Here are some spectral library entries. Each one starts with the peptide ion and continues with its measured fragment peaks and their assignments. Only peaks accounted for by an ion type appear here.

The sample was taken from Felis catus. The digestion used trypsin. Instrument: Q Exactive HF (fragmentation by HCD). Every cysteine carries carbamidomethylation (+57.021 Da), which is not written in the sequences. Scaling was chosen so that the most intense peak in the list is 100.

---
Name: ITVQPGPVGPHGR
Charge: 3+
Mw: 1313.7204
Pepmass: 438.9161
ions:
  - {x: 70.066, intensity: 62, ann: "imm P"}
  - {x: 72.082, intensity: 74, ann: "imm V"}
  - {x: 74.061, intensity: 12, ann: "imm T"}
  - {x: 84.045, intensity: 14, ann: "imm Q-NH3"}
  - {x: 86.097, intensity: 100, ann: "imm L/I"}
  - {x: 101.071, intensity: 15, ann: "imm Q"}
  - {x: 110.072, intensity: 9, ann: "imm H"}
  - {x: 127.087, intensity: 7, ann: "PG-CO internal"}
  - {x: 155.082, intensity: 16, ann: "PG internal"}
  - {x: 173.128, intensity: 18, ann: "TV-CO internal"}
  - {x: 175.119, intensity: 12, ann: "y1+"}
  - {x: 183.112, intensity: 3, ann: "TV-H2O internal"}
  - {x: 187.144, intensity: 18, ann: "a2+"}
  - {x: 197.128, intensity: 16, ann: "b2-H2O+"}
  - {x: 201.123, intensity: 7, ann: "TV internal"}
  - {x: 215.139, intensity: 12, ann: "b2+"}
  - {x: 226.119, intensity: 2, ann: "QP internal"}
  - {x: 228.134, intensity: 7, ann: "VQ internal"}
  - {x: 232.139, intensity: 3, ann: "y2+"}
  - {x: 262.138, intensity: 2, ann: "y5++"}
  - {x: 296.197, intensity: 3, ann: "b3-H2O+"}
  - {x: 360.202, intensity: 13, ann: "y7++"}
  - {x: 388.713, intensity: 8, ann: "y8++"}
  - {x: 437.237, intensity: 6, ann: "y9++"}
  - {x: 466.252, intensity: 7, ann: "y4+"}
  - {x: 492.761, intensity: 4, ann: "y10-NH3++"}
  - {x: 523.273, intensity: 23, ann: "y5+"}
  - {x: 622.342, intensity: 2, ann: "y6+"}
  - {x: 776.414, intensity: 7, ann: "y8+"}
  - {x: 873.476, intensity: 3, ann: "y9+"}
Posterior probability: 99%

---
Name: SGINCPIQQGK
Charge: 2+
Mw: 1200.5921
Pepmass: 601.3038
ions:
  - {x: 84.081, intensity: 25, ann: "imm K-NH3"}
  - {x: 86.097, intensity: 100, ann: "imm L/I"}
  - {x: 101.071, intensity: 4, ann: "imm Q"}
  - {x: 129.102, intensity: 25, ann: "y1-H2O+"}
  - {x: 130.087, intensity: 7, ann: "y1-NH3+"}
  - {x: 133.044, intensity: 3, ann: "imm C(cam)"}
  - {x: 147.113, intensity: 19, ann: "y1+"}
  - {x: 171.113, intensity: 4, ann: "GI internal"}
  - {x: 204.135, intensity: 17, ann: "y2+"}
  - {x: 228.135, intensity: 6, ann: "IN internal"}
  - {x: 240.134, intensity: 4, ann: "b3-H2O+"}
  - {x: 258.145, intensity: 10, ann: "b3+"}
  - {x: 275.080, intensity: 6, ann: "NC internal"}
  - {x: 315.167, intensity: 7, ann: "y3-NH3+"}
  - {x: 332.194, intensity: 11, ann: "y3+"}
  - {x: 339.205, intensity: 7, ann: "PIQ internal"}
  - {x: 355.159, intensity: 5, ann: "b4-NH3+"}
  - {x: 442.239, intensity: 6, ann: "y4-H2O+"}
  - {x: 443.228, intensity: 12, ann: "y4-NH3+"}
  - {x: 460.250, intensity: 7, ann: "y4+"}
  - {x: 467.261, intensity: 6, ann: "PIQQ internal"}
  - {x: 670.385, intensity: 40, ann: "y6+"}
  - {x: 830.408, intensity: 5, ann: "y7+"}
Posterior probability: 99%

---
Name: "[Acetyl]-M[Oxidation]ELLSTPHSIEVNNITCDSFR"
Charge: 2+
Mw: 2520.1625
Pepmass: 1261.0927
ions:
  - {x: 175.119, intensity: 25, ann: "y1+"}
  - {x: 190.054, intensity: 49, ann: "b1+"}
  - {x: 255.098, intensity: 21, ann: "b2-CH4SO+"}
  - {x: 319.096, intensity: 88, ann: "b2+"}
  - {x: 343.160, intensity: 17, ann: "EVN internal"}
  - {x: 368.182, intensity: 24, ann: "b3-CH4SO+"}
  - {x: 375.170, intensity: 24, ann: "ITC internal"}
  - {x: 409.220, intensity: 28, ann: "y3+"}
  - {x: 423.200, intensity: 18, ann: "STPH internal"}
  - {x: 432.178, intensity: 100, ann: "b3+"}
  - {x: 527.253, intensity: 48, ann: "b4-H2O+"}
  - {x: 785.326, intensity: 15, ann: "y6+"}
  - {x: 1126.502, intensity: 47, ann: "y9+"}
  - {x: 1354.599, intensity: 26, ann: "y11+"}
  - {x: 1467.686, intensity: 18, ann: "y12+"}
  - {x: 1788.806, intensity: 78, ann: "y15+"}
Posterior probability: 99%